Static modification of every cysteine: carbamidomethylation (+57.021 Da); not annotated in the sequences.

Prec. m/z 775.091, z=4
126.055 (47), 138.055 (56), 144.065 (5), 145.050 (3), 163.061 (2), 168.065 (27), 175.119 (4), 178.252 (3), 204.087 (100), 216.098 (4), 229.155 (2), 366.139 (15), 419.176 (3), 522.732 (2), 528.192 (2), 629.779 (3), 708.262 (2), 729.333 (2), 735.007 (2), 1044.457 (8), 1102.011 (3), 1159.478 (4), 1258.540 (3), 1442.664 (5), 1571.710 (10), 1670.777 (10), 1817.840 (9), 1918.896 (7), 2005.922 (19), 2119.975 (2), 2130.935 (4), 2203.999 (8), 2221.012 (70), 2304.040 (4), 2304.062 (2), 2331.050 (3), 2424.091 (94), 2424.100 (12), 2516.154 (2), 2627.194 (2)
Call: TN[Glycan:HexNAc2Hex2Fuc1]STFVEALVDHAKEECDR (prob. 0.90)
Modified residues: an N-glycan of composition HexNAc2Hex2Fuc1 on N2
Formula: C126H201N29O59S
Calculated monoisotopic mass: 3096.3340 Da
Share of listed intensity explained: 67%
Cleavages seen: 12 of 18
Protein match: Prosaposin (PSAP, P26779)
Position in protein: 215-233
Neutral mass: 3096.335 Da
Ion assignments:
138.06,ox HexNAc fragment
144.07,ox HexNAc fragment
168.07,ox HexNAc-2H2O
175.12,y1
204.09,ox HexNAc
216.10,b2
366.14,ox HexHexNAc
522.73,y8++
528.19,ox Hex2HexNAc
629.78,y10++
708.26,y5
1044.46,y8
1159.48,y9
1258.54,y10
1442.66,y12
1571.71,y13
1670.78,y14
1817.84,y15
1918.90,y16
2005.92,y17
2119.98,y18
2221.01,Y0
2424.10,Y1
2627.19,Y2

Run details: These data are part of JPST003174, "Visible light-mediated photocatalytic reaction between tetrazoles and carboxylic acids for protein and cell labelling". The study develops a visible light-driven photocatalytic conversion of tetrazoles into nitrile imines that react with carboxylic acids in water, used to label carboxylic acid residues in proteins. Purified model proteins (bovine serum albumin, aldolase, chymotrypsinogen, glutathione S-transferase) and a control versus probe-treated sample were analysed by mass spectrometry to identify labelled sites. The protein sample was treated with trypsin for digestion. The experiment used HCD for fragmentation.